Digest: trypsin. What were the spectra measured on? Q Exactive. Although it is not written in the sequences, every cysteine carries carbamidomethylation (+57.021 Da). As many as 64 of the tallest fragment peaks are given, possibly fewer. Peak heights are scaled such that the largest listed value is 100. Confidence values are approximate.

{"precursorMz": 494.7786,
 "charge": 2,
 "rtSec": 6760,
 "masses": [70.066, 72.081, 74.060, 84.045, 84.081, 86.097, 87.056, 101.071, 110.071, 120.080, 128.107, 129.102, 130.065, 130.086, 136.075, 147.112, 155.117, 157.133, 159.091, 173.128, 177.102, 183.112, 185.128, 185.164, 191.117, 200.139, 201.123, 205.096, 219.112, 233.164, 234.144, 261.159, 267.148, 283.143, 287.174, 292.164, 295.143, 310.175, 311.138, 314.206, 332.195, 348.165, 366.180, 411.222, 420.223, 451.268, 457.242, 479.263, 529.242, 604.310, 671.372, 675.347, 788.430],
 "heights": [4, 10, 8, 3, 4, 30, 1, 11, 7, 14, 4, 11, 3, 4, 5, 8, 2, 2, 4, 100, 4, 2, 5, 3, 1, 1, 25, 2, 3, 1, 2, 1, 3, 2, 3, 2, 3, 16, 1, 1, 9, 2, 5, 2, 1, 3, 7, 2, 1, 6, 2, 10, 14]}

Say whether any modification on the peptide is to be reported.
No reportable modification.

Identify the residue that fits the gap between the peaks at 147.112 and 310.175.
Here the gap is 163.063, a match for tyrosine (Y) with its residue mass of 163.063.

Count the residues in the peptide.
Number of residues: 8.

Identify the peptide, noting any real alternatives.
GFIFITYK
Probability correct: 98%
Competing matches: nothing close

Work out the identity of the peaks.
74.060 Imm-T, 84.081 Imm-K-NH3, 86.097 Imm-L/I, 120.080 Imm-F, 129.102 y1-H2O, 130.086 y1-NH3, 136.075 Imm-Y, 147.112 y1, 177.102 a2, 205.096 b2, 292.164 y2-H2O, 310.175 y2, 411.222 y3, 671.372 y5

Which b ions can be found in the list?
b2.

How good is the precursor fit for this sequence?
The error is -0.3 ppm relative to the theoretical m/z of 494.7788.